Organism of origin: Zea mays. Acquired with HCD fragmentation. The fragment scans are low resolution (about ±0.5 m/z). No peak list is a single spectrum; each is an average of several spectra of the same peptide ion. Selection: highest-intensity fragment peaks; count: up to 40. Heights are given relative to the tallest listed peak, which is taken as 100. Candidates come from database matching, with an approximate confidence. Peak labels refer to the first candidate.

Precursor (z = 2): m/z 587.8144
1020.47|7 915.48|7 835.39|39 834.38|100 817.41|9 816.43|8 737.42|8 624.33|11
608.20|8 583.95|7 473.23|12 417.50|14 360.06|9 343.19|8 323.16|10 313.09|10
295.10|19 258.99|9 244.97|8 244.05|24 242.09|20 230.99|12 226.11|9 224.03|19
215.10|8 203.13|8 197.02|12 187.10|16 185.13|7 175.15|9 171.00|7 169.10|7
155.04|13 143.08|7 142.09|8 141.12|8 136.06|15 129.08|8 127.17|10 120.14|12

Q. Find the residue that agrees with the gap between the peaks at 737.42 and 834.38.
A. The step is 96.96; proline (P) has residue mass 97.05 and matches it.

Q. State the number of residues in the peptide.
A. 11 residues in total.

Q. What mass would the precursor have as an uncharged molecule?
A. 1173.614 Da, where the mass equals 2 times (m/z − 1.00728).

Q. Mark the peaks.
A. y7 = 834.38 | y7 iso1 = 835.39 | b3 = 242.09 | b3-H2O = 224.03 | imm Y = 136.06 | b2 = 155.04 | y5 = 624.33 | a4 or y5++ = 313.09 | b4-H2O = 323.16 | a2 = 127.17 | y1 = 175.15 | y7-NH3 = 817.41 | y7-H2O = 816.43 | y6 = 737.42 | b7 = 608.20 | y9 = 1020.47 | y8-H2O = 915.48

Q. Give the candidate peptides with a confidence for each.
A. GPSVPLGQYTR (0.99)